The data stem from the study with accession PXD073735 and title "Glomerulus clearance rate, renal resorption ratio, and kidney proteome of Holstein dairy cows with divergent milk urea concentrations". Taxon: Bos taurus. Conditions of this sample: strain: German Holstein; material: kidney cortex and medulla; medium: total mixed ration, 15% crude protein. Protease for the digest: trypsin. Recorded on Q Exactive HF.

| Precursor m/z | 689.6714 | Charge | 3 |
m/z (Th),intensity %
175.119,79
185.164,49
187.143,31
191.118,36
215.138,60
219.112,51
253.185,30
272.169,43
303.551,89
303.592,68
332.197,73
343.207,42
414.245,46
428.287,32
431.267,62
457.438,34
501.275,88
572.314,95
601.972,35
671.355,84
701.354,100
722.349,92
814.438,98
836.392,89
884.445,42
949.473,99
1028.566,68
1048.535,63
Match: MTGGGFGGC(+71.04)TVTLLEASAAPR, 90%
Modifications: propionamide on C9
Monoisotopic mass: 2065.9925 Da
Precursor error: -0.1 ppm
Bonds covered: 9 of 20
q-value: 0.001
From protein: Galactokinase (GALK1, A6H768)
Location: 343-363
Taxon: Bos taurus
Residues the ladder does not order: M1-V11, T12-L13
Interpreted peaks: y1 at 175.119 | y2 at 272.169 | y3 at 343.207 | y4 at 414.245 | y5 at 501.275 | y6 at 572.314 | y7 at 701.354 | y8 at 814.438 | y10 at 1028.566